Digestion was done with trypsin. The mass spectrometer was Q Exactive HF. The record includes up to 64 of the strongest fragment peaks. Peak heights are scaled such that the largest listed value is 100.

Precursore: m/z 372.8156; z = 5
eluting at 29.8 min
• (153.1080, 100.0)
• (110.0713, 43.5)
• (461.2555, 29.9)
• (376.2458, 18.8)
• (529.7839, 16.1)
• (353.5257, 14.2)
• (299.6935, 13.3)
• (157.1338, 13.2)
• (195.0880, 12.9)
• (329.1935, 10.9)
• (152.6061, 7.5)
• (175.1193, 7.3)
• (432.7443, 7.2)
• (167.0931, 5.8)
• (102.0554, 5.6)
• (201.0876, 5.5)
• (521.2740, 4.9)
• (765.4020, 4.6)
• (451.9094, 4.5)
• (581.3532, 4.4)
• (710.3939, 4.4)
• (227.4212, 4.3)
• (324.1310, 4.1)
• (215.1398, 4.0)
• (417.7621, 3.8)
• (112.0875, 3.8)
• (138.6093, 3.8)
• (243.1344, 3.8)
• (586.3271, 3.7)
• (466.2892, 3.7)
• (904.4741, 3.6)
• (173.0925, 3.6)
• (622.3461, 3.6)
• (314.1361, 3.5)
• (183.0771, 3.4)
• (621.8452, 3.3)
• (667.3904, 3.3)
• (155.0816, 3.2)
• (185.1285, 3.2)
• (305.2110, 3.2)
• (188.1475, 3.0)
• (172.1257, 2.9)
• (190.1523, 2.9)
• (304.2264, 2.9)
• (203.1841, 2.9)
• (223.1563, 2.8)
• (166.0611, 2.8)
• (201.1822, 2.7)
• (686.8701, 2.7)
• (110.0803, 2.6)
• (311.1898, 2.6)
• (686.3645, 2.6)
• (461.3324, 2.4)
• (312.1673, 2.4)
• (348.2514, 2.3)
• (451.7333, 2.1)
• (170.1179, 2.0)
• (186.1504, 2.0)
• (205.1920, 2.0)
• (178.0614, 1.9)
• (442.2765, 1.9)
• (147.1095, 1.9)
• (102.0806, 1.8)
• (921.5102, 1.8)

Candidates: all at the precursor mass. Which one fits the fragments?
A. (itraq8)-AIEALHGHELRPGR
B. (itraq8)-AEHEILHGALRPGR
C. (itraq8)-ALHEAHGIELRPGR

Choose A, (itraq8)-AIEALHGHELRPGR.

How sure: 99%
Labelled peaks: [(102.0554, "Imm-E"), (110.0713, "Imm-H"), (112.0875, "Imm-R-NH3"), (155.0816, "int. PG"), (157.1338, "int. AL-CO"), (167.0931, "int. HG-CO"), (173.0925, "int. EA-CO"), (175.1193, "y1"), (183.0771, "int. EA-H2O"), (185.1285, "int. AL"), (195.0880, "int. HG"), (201.0876, "int. EA"), (215.1398, "int. IE-CO"), (243.1344, "int. IE"), (299.6935, "y5^2+"), (305.2110, "whole tag"), (312.1673, "y3-NH3"), (324.1310, "int. GHE"), (329.1935, "y3"), (348.2514, "a1"), (353.5257, "y9^3+"), (432.7443, "y7^2+"), (461.2555, "y8^2+"), (521.2740, "y9-NH3^2+"), (529.7839, "y9^2+"), (581.3532, "y5-NH3"), (586.3271, "y10^2+"), (621.8452, "y11^2+"), (622.3461, "y11^2+ 13C"), (686.3645, "y12^2+"), (686.8701, "y12^2+ 13C"), (710.3939, "y6-NH3"), (904.4741, "y8-NH3"), (921.5102, "y8")]